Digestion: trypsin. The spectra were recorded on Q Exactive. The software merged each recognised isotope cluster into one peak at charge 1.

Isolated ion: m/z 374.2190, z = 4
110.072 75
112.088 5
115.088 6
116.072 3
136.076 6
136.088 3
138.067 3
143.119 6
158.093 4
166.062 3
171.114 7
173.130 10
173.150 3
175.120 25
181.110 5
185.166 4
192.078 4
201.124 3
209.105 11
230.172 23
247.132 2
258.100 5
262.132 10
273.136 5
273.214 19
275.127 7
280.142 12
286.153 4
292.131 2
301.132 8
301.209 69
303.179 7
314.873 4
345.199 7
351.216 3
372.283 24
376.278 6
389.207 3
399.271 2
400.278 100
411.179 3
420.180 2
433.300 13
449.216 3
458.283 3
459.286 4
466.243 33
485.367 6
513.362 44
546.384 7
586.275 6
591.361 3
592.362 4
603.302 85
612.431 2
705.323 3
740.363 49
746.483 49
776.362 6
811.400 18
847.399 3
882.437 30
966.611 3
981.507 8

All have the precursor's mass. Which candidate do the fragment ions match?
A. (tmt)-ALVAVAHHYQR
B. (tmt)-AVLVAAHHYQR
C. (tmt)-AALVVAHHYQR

B; (tmt)-AVLVAAHHYQR. Tally of matched b and y ions: 9 for A, 12 for B and 7 for C.

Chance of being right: 99%
Peak annotations:
mz,ion
175.120,y1
303.179,y2
466.243,y3
603.302,y4
740.363,y5
811.400,y6
882.437,y7
981.507,y8
301.209,b1
400.278,b2
513.362,b3
612.431,b4
158.093,y1-NH3
286.153,y2-NH3
449.216,y3-NH3
586.275,y4-NH3
273.214,a1
372.283,a2
485.367,a3
143.119,internal VA-CO
171.114,internal VA
181.110,internal AH-CO
209.105,internal AH
247.132,internal HH-CO
273.136,internal HY-CO
275.127,internal HH
280.142,internal AAH
292.131,internal YQ
301.132,internal HY
110.072,H immonium
112.088,R-NH3 immonium
136.076,Y immonium
230.172,tag ion